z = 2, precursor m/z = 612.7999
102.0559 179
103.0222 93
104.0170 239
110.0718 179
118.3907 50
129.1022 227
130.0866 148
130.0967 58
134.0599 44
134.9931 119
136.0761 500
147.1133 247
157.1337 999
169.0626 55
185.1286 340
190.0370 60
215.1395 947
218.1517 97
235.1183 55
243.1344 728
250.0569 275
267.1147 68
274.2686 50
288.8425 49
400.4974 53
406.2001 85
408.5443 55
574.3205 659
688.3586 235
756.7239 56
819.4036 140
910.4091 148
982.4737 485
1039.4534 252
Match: LEYMNPGSSVK (99%)
PTMs: none | Monoisotopic mass: 1223.5856 Da | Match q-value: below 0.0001 | Species: Bacillus subtilis
Peak identities:
- 147.1133: y(1)
- 574.3205: y(6)
- 688.3586: y(7)
- 819.4036: y(8)
- 982.4737: y(9)
- 243.1344: b(2)
- 406.2001: b(3)
- 129.1022: y(1)-H2O
- 130.0866: y(1)-NH3
- 215.1395: a(2)
- 102.0559: imm(E)
- 136.0761: imm(Y)

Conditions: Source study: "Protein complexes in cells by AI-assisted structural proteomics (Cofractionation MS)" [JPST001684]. Sample: Bacillus subtilis subsp. subtilis str. 168. Recorded for this sample: strain: 168. Protease: trypsin. Measurements were performed with Q Exactive as the instrument.